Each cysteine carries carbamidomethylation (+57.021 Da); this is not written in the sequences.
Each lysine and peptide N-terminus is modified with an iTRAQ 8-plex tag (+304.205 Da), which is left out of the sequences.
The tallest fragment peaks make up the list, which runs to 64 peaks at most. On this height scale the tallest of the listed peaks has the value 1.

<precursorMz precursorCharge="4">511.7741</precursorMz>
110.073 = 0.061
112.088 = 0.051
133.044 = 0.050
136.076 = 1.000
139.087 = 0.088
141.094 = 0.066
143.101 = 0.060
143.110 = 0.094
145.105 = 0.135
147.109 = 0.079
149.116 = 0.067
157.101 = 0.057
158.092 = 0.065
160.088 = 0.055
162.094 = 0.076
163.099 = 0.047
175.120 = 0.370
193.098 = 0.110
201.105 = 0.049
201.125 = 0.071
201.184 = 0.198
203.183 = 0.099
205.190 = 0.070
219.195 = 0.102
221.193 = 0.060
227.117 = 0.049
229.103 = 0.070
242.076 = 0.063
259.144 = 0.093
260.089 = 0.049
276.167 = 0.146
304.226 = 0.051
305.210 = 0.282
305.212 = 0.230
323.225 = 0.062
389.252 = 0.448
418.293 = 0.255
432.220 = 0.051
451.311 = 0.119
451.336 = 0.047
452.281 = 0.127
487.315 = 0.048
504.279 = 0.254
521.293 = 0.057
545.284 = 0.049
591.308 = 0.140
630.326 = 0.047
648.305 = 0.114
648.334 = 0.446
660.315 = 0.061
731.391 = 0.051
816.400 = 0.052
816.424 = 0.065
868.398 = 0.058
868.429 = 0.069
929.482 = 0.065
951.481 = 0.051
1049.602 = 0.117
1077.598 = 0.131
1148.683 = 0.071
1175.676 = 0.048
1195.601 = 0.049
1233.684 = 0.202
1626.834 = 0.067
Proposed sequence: ISTSRPMVGYGSDLTR (prob. 0.99)
Modified residues: only the fixed ones; Calculated monoisotopic mass: 2043.0726 Da; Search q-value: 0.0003; Protein: Keratin, type I cytoskeletal 20 (KRT20, A0ABI8A8U2); Position in protein: 53-68; Organism: Felis catus; Observed mass: 2043.067 Da; Residues whose order the peaks leave open: S2-R5, P6-M7
Marked peaks: imm. R-NH3 (112.088), imm. Y (136.076), y1-NH3 (158.092), y1 (175.120), int(PM-CO) (201.105), int(PM) (229.103), int(GSD-H2O) (242.076), y2-NH3 (259.144), int(GSD) (260.089), y2 (276.167), whole tag (305.212), y3 (389.252), b1 (418.293), int(STSR) (432.220), b2-H2O (487.315), y4 (504.279), y5 (591.308), y6-H2O (630.326), y6 (648.334), y8 (868.429), b7 (1077.598), y11 (1195.601), b9 (1233.684)

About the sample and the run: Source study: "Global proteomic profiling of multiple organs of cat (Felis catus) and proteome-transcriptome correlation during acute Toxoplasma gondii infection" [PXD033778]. Species of origin: Felis catus. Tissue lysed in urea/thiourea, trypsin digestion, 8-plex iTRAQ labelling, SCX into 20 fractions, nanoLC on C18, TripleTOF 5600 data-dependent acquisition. Conditions of this sample: time: 7 days post-infection. The enzyme used for digestion was trypsin. The spectra were recorded on TripleTOF 5600.